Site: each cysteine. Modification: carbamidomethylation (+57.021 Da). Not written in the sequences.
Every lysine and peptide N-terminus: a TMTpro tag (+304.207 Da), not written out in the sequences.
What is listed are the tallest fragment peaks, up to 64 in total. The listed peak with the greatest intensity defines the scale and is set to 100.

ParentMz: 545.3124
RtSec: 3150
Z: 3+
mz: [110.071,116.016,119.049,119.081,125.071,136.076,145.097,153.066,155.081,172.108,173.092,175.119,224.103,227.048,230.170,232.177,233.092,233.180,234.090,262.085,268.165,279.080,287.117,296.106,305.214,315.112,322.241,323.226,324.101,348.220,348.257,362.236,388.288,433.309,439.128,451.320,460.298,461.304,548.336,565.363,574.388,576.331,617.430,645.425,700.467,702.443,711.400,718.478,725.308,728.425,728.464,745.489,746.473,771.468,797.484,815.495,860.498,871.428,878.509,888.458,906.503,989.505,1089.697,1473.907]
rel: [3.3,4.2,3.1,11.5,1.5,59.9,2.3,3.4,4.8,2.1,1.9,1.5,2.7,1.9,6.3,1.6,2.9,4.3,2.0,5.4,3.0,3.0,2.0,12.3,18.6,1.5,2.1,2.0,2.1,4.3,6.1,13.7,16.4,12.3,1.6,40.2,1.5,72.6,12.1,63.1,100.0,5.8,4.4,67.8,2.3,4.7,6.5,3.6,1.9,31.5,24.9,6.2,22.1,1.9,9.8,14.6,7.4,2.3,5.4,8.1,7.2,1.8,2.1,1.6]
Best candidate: GVLATCYNK
Estimated probability: 99%
Intensity explained: 80%
Backbone bonds with an ion: 8 of 8
Source protein: EARP and GARP complex-interacting protein 1 (Eipr1, Q5PPK9)
Residues: 78-86
Taxon: Rattus norvegicus
Measured neutral mass: 1632.915 Da
Peak identities: 136.076 -> immonium Y, 145.097 -> int AT-CO, 155.081 -> int AT-H2O, 173.092 -> int AT, 234.090 -> int TC-CO, 262.085 -> int TC, 296.106 -> int CY-CO, 305.214 -> cleaved tag, 324.101 -> int CY, 362.236 -> b1, 433.309 -> a2, 451.320 -> y1, 461.304 -> b2, 548.336 -> y2-NH3, 565.363 -> y2, 574.388 -> b3, 617.430 -> a4, 645.425 -> b4, 711.400 -> y3-NH3, 718.478 -> a5, 728.425 -> y3, 728.464 -> b5-H2O, 746.473 -> b5, 871.428 -> y4-NH3, 878.509 -> a6, 888.458 -> y4, 906.503 -> b6, 989.505 -> y5

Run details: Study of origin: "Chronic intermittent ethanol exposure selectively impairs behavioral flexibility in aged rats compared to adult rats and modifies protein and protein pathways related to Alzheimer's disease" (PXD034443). Organism(s): Rattus norvegicus. Experimental condition: material: hippocampus; time: aged (70 weeks old at start); tmt mix: ethanol gavage and water gavage rats; fraction: 14. Protease used: trypsin. Instrument of acquisition: Q Exactive HF.